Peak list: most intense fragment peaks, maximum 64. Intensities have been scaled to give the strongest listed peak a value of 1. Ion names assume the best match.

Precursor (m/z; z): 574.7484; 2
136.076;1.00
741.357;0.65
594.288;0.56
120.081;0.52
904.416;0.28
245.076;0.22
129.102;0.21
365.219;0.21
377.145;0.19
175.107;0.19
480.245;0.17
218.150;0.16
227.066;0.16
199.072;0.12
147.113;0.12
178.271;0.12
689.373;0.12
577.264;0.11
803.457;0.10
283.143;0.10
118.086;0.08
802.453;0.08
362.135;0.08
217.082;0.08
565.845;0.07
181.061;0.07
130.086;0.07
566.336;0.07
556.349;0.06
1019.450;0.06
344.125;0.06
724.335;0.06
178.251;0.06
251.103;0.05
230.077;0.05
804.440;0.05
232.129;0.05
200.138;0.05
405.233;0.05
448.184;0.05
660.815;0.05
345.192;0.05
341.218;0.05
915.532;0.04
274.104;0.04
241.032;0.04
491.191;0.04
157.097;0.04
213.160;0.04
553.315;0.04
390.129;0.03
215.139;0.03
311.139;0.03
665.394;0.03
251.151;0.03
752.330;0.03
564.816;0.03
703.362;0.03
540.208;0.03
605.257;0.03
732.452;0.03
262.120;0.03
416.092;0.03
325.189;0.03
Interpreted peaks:
mz,ion
136.08,immonium Y
741.36,y(6)
594.29,y(5)
120.08,immonium F
904.42,y(7)
245.08,b(2)
129.10,y(1)-H2O
365.22,y(3)
377.15,internal FND
480.25,y(4)
218.15,y(2)
227.07,b(2)-H2O
147.11,y(1)
577.26,y(5)-NH3
283.14,internal YF-CO
217.08,a(2)
130.09,y(1)-NH3
1019.45,y(8)
724.34,y(6)-NH3
230.08,internal ND
200.14,y(2)-H2O
448.18,internal NDFA
390.13,b(3)-H2O
311.14,internal YF
540.21,internal DYFN
262.12,internal FN
Call: EDYFNDFAK [almost certain]
Modified residues: none; Formula: C53H69N11O18; Theoretical neutral mass: 1147.4822 Da; Precursor error: +0.0 ppm; Matched intensity: 70%; Cleavages seen: 8 of 8; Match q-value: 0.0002; Source protein: Exocyst complex component 3 (EXOC3, O60645); Taxon: Homo sapiens; Precursor neutral mass: 1147.482 Da; Order taken from the database: none

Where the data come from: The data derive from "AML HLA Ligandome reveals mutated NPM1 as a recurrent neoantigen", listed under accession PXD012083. The sample was prepared from Homo sapiens. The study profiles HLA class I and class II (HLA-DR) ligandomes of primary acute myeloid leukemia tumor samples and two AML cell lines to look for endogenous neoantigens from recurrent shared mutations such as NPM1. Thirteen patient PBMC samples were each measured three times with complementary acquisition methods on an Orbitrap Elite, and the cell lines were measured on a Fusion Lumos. Sample conditions: clinical group: acute myeloid leukemia; extract: HLA-bound peptides (immunoprecipitation). No enzymatic digestion preceded the measurement of these peptides. Fragmentation was done with HCD.